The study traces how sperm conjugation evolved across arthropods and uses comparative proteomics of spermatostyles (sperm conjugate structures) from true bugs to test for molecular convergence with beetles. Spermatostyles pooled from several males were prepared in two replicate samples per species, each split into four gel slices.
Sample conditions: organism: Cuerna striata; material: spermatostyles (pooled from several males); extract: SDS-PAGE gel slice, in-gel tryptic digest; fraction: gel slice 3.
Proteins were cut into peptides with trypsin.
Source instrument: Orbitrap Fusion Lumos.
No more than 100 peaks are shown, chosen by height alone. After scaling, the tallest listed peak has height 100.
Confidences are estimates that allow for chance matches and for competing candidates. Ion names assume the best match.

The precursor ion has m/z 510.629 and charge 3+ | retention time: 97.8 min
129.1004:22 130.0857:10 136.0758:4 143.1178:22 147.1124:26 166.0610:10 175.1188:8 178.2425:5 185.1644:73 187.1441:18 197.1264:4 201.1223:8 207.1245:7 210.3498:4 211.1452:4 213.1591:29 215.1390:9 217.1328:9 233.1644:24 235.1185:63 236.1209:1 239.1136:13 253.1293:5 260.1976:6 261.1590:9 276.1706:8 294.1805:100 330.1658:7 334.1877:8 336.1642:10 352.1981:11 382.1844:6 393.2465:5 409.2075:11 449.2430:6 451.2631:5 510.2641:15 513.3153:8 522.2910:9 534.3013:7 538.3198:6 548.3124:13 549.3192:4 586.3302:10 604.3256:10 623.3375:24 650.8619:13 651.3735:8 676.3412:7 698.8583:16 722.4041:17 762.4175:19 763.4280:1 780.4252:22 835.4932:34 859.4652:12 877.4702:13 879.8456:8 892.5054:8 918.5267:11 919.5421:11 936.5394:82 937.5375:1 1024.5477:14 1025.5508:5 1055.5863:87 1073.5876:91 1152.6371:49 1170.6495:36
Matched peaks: y(1) +K at 147.1124 | y(2) +F at 294.1805 | y(3) +D at 409.2075 | y(4) +L at 522.2910 | y(5) +T at 623.3375 | y(6) +V at 722.4041 | y(7) +L at 835.4932 | y(8) +T at 936.5394 | y(9) +H at 1073.5876 | y(10) +P at 1170.6495 | b(2) +VL at 213.1591 | y(1)-18 at 129.1004 | y(1)-17 at 130.0857 | y(2)-18 at 276.1706 | y(8)-18 at 918.5267 | y(9)-18 at 1055.5863 | y(10)-18 at 1152.6371 | a(2) at 185.1644 | int TL-28 at 187.1441 | int TL-18 at 197.1264 | int VT at 201.1223 | int PH-28 at 207.1245 | int TL at 215.1390 | int LF-28 at 233.1644 | int PH at 235.1185 | int HT at 239.1136 | int LF at 261.1590 | int TLD at 330.1658 | int HTL-18 at 334.1877 | int PHT at 336.1642 | int HTL at 352.1981 | int FPH at 382.1844 | int HTLV at 451.2631 | int PH 13C at 236.1209 | y(8) 13C at 937.5375
Interpretation: VLFPHTLVTLDFK (99%)
PTMs: none
Molecular formula: C75H116N16O18
Calculated mass: 1528.8654 Da
Bonds covered: 11 of 12